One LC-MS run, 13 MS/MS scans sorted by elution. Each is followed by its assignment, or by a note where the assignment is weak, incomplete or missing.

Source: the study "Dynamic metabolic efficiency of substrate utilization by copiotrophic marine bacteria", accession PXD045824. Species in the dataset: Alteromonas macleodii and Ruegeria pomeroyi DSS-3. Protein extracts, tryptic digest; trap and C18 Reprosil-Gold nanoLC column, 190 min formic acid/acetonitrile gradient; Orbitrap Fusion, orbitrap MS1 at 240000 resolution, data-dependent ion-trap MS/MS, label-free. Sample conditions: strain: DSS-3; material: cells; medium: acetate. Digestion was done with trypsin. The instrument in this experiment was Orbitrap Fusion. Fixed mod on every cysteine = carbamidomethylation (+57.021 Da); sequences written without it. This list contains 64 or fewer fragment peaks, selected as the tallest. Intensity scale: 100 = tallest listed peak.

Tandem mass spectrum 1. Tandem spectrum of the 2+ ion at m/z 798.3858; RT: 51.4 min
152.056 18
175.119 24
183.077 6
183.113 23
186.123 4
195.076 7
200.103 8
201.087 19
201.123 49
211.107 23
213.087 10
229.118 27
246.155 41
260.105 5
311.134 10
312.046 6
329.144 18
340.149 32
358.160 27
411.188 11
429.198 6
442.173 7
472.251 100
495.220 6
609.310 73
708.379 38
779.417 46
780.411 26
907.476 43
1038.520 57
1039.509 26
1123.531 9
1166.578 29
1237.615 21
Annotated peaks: none
Call: no confident match
Part of the spectrum fits: EVEAQMQAVHPEAR [z=2] - y1 = 175.119, b2 = 229.118, y2 = 246.155, b3 = 358.160, b4 = 429.198, y4 = 472.251, y5 = 609.310, y6 = 708.379, y7 = 779.417, y8 = 907.476, y9 = 1038.520, y10 = 1166.578, y11 = 1237.615

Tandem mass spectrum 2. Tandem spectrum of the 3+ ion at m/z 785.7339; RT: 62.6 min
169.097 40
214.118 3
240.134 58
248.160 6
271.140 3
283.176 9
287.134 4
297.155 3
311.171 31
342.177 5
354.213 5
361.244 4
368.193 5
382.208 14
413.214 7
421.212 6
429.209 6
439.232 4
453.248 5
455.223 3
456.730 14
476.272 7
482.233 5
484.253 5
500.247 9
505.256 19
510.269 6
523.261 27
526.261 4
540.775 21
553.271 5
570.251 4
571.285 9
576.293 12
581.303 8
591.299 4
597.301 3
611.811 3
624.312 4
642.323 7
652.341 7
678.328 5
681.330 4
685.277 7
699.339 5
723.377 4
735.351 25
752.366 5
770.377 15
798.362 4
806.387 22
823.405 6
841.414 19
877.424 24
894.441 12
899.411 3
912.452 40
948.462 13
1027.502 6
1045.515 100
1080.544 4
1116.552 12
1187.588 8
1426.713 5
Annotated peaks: b16 2+ = 912.452, b18 2+ = 1027.502
Call: AWLDTTDHPFRLAEGLETLLG
Confidence: speculative
Alternative assignments: REAIYAAFTGRGNAMQTGTALR - speculative
Different peptides fit this precursor.

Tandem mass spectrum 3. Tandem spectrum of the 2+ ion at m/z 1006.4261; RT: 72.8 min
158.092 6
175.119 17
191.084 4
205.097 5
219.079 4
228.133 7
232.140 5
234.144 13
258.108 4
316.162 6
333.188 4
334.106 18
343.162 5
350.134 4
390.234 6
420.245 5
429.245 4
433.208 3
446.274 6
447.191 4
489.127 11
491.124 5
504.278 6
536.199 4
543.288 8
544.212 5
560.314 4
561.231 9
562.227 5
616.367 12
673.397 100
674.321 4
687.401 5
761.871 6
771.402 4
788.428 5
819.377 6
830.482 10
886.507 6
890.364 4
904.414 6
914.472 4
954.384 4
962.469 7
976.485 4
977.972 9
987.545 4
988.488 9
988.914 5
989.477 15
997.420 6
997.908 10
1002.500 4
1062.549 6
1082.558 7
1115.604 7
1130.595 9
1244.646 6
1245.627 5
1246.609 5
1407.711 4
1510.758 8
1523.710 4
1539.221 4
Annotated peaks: none
Call: unidentified

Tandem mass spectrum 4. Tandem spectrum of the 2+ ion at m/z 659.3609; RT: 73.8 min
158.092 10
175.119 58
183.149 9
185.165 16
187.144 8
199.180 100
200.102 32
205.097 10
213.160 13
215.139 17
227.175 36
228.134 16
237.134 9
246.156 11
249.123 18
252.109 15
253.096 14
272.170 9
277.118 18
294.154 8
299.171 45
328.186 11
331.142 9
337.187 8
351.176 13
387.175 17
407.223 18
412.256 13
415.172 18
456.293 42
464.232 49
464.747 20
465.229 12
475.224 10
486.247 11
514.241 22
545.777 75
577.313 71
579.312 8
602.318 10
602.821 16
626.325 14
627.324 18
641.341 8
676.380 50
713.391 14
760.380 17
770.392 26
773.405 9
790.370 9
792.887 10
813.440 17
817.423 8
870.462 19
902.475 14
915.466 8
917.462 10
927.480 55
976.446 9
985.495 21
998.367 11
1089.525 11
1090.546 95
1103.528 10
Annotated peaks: none
Call: no peptide assigned

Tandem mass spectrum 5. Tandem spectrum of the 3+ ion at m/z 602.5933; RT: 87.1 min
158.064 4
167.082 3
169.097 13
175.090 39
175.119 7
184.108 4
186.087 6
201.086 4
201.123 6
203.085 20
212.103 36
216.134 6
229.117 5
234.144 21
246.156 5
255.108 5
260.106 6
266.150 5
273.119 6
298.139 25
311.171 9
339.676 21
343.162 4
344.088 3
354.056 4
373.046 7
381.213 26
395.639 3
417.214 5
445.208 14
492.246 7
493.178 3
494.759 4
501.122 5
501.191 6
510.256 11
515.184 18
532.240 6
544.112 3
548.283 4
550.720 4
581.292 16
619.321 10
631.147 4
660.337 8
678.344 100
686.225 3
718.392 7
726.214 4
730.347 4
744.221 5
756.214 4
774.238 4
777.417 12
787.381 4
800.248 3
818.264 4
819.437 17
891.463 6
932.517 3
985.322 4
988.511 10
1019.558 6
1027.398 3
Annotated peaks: none
Call: no reliable match

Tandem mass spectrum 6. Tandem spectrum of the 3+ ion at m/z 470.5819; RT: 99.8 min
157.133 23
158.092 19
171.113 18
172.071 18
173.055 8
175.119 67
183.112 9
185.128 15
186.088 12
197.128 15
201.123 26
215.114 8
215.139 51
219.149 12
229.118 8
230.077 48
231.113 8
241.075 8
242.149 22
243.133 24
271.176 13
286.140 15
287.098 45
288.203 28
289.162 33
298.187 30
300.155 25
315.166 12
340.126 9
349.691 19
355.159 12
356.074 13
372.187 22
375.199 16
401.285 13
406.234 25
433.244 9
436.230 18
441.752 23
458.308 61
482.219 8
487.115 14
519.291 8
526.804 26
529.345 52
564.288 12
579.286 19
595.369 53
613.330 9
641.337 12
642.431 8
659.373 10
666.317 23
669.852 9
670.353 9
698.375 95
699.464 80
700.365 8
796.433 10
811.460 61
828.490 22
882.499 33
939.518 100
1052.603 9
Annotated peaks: none
Call: not identified

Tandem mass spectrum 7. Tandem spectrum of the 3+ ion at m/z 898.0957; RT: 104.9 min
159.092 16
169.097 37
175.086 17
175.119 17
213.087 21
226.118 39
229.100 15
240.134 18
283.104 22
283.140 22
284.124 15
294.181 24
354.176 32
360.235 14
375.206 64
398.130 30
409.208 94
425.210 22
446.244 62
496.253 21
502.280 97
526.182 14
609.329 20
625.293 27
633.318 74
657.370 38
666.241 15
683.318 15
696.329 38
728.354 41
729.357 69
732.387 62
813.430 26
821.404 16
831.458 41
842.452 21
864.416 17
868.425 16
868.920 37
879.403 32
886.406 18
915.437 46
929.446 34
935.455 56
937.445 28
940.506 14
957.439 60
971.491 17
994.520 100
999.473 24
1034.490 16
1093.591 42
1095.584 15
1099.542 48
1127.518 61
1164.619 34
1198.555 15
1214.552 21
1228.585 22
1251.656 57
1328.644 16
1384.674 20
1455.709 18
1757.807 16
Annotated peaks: none
Call: unidentified
Part of the spectrum fits: EGNDQSAVYVVMPMRV [z=2] - y4 = 502.280, y5 = 633.318, y6 = 732.387, y7 = 831.458, y8 = 994.520, y9 = 1093.591, y11 = 1251.656

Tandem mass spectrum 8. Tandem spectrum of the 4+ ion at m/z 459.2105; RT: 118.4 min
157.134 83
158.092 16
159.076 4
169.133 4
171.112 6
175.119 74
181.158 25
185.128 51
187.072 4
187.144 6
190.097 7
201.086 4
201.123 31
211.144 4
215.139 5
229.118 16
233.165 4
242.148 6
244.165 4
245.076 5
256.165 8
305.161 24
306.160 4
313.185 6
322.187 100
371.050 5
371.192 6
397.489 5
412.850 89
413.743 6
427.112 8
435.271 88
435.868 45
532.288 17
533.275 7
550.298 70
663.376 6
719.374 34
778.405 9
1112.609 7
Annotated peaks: none
Call: no confident match

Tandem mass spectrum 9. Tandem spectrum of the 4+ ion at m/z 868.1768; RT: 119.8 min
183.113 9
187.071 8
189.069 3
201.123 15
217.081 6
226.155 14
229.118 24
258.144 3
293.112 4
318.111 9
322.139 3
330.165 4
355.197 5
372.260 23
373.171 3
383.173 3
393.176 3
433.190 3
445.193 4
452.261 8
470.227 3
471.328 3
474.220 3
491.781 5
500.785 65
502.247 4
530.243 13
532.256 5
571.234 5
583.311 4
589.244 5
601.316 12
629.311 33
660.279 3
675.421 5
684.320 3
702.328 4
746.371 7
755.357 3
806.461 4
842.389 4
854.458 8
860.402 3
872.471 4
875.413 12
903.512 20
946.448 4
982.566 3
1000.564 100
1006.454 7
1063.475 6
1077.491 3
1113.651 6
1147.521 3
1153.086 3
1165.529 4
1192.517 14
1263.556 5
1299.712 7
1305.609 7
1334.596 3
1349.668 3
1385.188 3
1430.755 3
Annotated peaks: none
Call: no peptide assigned

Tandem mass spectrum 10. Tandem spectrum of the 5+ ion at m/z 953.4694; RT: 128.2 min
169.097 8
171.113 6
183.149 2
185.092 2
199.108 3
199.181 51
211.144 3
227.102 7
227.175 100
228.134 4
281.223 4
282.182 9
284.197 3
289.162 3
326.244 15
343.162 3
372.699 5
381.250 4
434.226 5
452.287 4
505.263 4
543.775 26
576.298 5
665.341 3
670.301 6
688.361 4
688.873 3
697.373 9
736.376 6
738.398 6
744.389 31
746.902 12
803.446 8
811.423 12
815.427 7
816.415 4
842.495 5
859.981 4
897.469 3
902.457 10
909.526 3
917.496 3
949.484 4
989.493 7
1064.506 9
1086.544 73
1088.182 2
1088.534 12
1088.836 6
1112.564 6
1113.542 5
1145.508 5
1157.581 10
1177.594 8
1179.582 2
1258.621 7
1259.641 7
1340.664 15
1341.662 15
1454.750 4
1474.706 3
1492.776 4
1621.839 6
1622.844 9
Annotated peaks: none
Call: no confident match

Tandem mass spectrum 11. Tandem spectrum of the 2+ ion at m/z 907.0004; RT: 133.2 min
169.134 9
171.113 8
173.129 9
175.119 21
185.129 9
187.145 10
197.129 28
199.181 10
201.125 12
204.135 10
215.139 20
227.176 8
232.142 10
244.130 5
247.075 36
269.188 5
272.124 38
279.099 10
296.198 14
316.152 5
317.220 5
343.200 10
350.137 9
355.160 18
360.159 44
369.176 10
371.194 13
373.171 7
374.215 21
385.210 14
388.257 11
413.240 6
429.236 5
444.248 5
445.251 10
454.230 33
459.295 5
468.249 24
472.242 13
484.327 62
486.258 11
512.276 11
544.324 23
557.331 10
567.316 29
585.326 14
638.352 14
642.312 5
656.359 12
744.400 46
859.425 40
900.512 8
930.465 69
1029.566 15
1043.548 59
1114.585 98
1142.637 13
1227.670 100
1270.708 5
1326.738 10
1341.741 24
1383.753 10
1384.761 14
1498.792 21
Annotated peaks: none
Call: no confident match
Part of the spectrum fits: ITVDGVIALADAEAVAAGR [z=2] - y1 = 175.119, b2 = 215.139, y2 = 232.142, y4 = 374.215, b4 = 429.236, b5 = 486.258, y6 = 544.324, b6 = 585.326, y8 = 744.400, y9 = 859.425, y10 = 930.465, y11 = 1043.548, y12 = 1114.585, y13 = 1227.670, y14 = 1326.738, y15 = 1383.753, y16 = 1498.792

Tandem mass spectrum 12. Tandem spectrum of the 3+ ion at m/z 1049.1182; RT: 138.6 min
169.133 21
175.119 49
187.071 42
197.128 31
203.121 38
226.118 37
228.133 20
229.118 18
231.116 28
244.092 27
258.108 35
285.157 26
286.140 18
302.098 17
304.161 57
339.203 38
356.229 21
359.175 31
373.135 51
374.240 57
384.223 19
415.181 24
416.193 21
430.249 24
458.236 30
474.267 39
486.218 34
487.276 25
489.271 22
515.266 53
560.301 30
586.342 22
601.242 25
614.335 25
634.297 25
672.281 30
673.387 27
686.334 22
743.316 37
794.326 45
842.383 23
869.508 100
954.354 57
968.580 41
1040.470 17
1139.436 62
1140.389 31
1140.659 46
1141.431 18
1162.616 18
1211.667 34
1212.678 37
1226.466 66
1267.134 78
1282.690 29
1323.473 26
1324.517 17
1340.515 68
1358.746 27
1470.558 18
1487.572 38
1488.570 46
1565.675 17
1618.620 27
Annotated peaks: y1 = 175.119, y2 = 304.161, y4 = 474.267, y5 = 634.297, y6 = 794.326, y7 = 954.354, y9 = 1139.436, y10 = 1226.466, y11 = 1340.515, y12 = 1487.572, y13 = 1618.620, b2 = 187.071, b3 = 258.108, b4 = 373.135, b5 = 486.218, b6 = 601.242, b7 = 672.281, b8 = 743.316, b9 = 842.383, y11-NH3 = 1323.473, y12-NH3 = 1470.558, internal DGA = 244.092, internal DAD = 302.098, internal DADL = 415.181, y12 iso1 = 1488.570
Call: ADADLDAAVETLVDGAMFNSGQCCCGIER
Confidence: tentative
Alternative assignments: ADADLDAAVDTLIDGAMFNSGQCCCGIER - tentative
Different peptides fit this precursor.

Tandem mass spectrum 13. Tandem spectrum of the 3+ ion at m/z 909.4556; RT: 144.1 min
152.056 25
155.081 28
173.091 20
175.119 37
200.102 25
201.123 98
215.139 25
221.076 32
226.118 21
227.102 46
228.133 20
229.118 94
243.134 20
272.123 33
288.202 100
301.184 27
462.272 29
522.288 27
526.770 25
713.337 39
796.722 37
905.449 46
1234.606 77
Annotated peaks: none
Call: no confident match